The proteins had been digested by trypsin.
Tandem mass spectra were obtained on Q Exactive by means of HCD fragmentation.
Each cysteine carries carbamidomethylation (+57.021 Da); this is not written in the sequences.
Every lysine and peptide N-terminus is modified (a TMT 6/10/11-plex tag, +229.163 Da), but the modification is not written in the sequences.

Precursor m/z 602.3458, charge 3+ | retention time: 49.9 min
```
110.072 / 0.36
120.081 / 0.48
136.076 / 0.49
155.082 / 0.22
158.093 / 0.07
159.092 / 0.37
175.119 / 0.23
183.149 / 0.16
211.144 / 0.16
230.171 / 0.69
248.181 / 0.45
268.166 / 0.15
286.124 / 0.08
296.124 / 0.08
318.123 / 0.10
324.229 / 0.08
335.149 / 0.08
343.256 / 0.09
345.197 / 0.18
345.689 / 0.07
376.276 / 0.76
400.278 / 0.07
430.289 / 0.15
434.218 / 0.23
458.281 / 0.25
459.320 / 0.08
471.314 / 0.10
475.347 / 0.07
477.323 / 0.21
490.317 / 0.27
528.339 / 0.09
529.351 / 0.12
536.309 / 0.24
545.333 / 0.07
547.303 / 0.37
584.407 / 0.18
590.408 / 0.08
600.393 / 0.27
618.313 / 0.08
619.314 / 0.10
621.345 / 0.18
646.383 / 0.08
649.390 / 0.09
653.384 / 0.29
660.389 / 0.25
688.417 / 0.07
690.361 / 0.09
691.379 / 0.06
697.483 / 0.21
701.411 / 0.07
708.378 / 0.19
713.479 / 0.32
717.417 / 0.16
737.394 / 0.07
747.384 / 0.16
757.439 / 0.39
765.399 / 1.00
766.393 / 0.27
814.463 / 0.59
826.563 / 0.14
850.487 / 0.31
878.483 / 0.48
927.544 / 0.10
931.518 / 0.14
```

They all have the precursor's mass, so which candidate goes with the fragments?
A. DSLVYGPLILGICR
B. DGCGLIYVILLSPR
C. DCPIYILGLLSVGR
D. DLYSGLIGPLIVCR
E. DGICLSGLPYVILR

Candidate D. How many b and y ions match? 3 for A, 2 for B, 2 for C, 14 for D and 2 for E.

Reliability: 99%
Assignments: b5 = 765.399, intact tag = 230.171, y7 = 814.463, imm Y = 136.076, b6 = 878.483, y6 = 757.439, y4 = 547.303, a6 = 850.487, y5 = 660.389, b2 = 458.281, y1 = 175.119, y3 = 434.218, b4 = 708.378, b1 = 345.197, b3 = 621.345, b5-H2O = 747.384, a2 = 430.289, internal-IGP = 268.166, y2-NH3 = 318.123, y8 = 927.544, b4-H2O = 690.361, internal-PLI = 324.229, y2 = 335.149, y1-NH3 = 158.093